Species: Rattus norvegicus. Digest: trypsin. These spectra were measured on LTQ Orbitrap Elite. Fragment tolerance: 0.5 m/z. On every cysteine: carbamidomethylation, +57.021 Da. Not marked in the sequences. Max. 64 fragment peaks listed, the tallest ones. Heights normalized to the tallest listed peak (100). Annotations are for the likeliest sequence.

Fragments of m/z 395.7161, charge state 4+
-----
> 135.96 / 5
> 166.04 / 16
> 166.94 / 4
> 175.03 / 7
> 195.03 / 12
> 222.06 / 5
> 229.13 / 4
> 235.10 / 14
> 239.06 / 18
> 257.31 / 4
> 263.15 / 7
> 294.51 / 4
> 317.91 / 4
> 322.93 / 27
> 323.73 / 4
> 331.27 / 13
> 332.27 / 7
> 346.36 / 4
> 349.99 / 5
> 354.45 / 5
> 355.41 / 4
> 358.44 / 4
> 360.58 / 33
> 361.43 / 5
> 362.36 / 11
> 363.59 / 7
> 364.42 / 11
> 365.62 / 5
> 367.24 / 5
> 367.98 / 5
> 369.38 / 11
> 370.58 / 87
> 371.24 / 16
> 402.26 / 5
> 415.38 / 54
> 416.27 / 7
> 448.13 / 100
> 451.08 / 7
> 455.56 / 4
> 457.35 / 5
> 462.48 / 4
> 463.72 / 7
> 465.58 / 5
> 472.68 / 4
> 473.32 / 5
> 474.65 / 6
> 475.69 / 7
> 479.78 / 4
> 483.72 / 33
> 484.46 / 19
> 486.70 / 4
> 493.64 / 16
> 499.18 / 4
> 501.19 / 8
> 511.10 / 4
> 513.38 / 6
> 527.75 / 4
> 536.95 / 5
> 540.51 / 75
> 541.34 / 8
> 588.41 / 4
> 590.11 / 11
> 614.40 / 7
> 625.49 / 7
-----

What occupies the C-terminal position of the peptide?
R, that is, arginine.

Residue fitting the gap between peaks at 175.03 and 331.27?
A gap of 156.24 fits arginine (R), residue mass 156.10.

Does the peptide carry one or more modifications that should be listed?
No, none.

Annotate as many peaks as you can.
{"y1+": 175.03, "y2+": 331.27, "y2++": 166.04, "y7++": 415.38, "y8++": 483.72, "y8+++": 322.93, "y9++": 540.51, "y9+++": 360.58, "y10++": 590.11, "y11+++": 448.13, "y12+++": 493.64, "b2+": 239.06, "b3+": 402.26, "b4+": 501.19, "b5+": 614.40}

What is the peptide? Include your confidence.
THYVLHAQAIDRR 99%

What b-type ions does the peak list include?
b2, b3, b4 and b5.

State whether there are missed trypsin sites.
1 altogether: after R12.

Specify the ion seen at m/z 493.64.
Ion y12+++ is the peak at m/z 493.64: the last 12 residues (HYVLHAQAIDRR), charge 3+.